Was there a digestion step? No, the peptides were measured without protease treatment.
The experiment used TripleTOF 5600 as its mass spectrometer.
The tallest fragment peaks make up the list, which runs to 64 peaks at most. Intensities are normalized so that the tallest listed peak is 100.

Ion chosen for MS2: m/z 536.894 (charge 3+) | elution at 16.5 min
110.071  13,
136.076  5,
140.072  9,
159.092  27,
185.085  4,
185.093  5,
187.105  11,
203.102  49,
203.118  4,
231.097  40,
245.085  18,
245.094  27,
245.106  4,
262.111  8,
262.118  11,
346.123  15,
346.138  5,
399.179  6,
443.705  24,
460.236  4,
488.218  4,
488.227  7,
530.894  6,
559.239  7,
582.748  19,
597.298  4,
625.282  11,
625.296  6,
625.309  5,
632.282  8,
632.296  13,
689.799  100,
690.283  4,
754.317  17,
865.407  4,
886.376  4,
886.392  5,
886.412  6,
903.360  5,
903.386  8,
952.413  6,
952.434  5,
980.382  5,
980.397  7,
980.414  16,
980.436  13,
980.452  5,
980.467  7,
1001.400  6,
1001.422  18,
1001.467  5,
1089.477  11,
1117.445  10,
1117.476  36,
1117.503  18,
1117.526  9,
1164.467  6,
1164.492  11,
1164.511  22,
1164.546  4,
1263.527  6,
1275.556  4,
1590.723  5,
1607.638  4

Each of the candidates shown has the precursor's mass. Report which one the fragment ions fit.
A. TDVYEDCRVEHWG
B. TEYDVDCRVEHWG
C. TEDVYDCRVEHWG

C, peptide TEDVYDCRVEHWG. b and y ions matched: 6 for A, 8 for B and 12 for C.

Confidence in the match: 0.90
Assigned peaks:
110.071 imm H
136.076 imm Y
159.092 imm W
203.102 a2
231.097 b2
262.118 y2
346.123 b3
399.179 y3
443.705 y7^2+
488.227 internal CRVE
530.894 precursor-H2O^3+
582.748 y9^2+
632.282 y10^2+
689.799 y11^2+
754.317 y12^2+
886.392 y7
1001.422 y8
1164.492 y9